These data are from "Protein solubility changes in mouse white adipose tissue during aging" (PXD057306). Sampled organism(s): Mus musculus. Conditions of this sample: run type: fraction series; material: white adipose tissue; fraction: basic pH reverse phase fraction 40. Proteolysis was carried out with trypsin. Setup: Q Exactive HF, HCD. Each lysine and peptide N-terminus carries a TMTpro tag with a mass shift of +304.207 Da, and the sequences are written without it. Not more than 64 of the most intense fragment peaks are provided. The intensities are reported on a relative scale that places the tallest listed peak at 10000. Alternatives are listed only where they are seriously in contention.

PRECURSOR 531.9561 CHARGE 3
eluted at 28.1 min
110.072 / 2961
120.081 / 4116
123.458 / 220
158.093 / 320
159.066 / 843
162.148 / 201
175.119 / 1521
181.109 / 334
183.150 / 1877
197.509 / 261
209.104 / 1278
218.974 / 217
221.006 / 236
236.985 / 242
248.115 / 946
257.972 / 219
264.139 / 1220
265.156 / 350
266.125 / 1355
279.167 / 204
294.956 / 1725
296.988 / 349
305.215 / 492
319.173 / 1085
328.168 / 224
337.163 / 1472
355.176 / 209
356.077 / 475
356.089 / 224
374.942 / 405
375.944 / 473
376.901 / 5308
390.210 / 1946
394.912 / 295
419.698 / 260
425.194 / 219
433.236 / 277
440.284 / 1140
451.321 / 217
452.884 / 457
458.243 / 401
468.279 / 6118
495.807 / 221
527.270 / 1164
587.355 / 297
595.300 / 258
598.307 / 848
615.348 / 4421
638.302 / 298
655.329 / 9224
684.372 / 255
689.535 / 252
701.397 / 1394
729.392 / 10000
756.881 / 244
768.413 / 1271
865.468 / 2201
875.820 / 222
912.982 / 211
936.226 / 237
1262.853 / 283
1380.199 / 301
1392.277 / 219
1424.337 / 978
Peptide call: YFNPIGAHASGR
Match probability: 0.99
Modified residues: only the fixed ones
Chemical formula: C66[13C]7H109N19[15N]2O19
Bonds covered: 10 of 11
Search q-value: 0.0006
Organism: Mus musculus
Precursor neutral mass: 1592.846 Da
Fragment ions: 110.072 imm H; 120.081 imm F; 158.093 y1-17; 175.119 y1; 181.109 int AH-28; 209.104 int AH; 264.139 y5(2+); 266.125 int GAH; 305.215 tag ion; 319.173 y3; 328.168 y7(2+); 337.163 int GAHA; 390.210 y4; 433.236 y9(2+); 440.284 a1; 468.279 b1; 527.270 y5; 587.355 a2; 598.307 y6; 615.348 b2; 638.302 y7-17; 655.329 y7; 701.397 a3; 729.392 b3; 768.413 y8; 865.468 y9